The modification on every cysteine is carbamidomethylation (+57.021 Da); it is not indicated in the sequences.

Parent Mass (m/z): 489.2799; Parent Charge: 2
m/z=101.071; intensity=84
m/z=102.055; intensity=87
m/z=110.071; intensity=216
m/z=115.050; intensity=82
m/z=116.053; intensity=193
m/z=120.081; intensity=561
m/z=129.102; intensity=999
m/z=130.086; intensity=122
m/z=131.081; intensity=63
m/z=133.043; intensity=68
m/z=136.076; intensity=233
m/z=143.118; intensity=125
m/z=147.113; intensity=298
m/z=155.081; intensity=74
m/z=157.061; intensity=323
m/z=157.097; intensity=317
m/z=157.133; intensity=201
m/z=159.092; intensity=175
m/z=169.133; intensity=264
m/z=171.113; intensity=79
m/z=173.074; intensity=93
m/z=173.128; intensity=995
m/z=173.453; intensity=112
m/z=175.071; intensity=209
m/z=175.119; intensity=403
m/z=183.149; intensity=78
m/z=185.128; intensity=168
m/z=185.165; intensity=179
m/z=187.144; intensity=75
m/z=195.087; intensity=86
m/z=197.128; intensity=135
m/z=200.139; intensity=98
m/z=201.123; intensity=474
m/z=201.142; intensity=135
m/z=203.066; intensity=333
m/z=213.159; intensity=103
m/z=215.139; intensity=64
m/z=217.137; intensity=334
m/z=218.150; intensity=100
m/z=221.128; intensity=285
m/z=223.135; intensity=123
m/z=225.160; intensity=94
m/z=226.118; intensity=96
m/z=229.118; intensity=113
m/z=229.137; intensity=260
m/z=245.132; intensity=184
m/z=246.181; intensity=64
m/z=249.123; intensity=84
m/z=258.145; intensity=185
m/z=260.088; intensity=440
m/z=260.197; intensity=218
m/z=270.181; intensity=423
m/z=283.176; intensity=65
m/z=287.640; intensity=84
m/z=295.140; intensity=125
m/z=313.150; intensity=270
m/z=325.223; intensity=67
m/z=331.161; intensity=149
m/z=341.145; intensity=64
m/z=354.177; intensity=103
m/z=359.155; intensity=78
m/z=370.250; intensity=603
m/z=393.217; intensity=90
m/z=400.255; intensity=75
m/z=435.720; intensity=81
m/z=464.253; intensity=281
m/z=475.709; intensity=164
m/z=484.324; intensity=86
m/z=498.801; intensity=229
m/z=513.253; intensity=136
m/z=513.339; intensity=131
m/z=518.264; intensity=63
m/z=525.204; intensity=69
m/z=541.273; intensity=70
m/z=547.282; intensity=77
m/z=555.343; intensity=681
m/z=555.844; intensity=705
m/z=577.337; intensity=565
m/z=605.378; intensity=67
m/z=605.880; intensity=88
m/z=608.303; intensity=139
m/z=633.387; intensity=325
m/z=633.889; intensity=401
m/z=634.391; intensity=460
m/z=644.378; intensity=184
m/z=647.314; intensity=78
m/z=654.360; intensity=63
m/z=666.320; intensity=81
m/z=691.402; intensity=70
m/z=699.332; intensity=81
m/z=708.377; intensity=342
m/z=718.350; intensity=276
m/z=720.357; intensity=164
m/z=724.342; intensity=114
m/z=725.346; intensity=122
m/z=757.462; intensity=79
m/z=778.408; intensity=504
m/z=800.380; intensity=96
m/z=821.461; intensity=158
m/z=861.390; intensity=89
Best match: GVLMIAM(+15.99)VK
Confidence: 99%
Modifications: oxidation on M7
Elemental formula: C43H80N10O11S2
Protein: Ketol-acid reductoisomerase (NADP(+)) (ilvC, P58256)
Protein positions: 358-366
Taxon: Escherichia coli
Precursor neutral mass: 976.545 Da
Residues whose order the peaks leave open: G1-V2
Annotated peaks: a2 at 129.102, y1-NH3 at 130.086, y1 at 147.113, b2 at 157.097, y2 at 246.181, b3 at 270.181, y3 at 393.217, y4-CH4SO at 400.255, y4 at 464.253, y5-CH4SO at 513.339, y5 at 577.337, y6-CH4SO at 644.378, y6 at 708.377, y7-CH4SO at 757.462, y7 at 821.461

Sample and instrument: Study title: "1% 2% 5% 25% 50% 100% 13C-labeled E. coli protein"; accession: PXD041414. This sample is of Escherichia coli origin. Sample details: material: cells; medium: M9 minimal medium with glucose; extract: TCA-acetone protein extract, FASP tryptic digest; treatment: 13C-glucose labelling; dose: 5% 13C atom abundance. The enzyme used for digestion was trypsin. The measurements used Orbitrap Fusion as the mass spectrometer and HCD for fragmentation.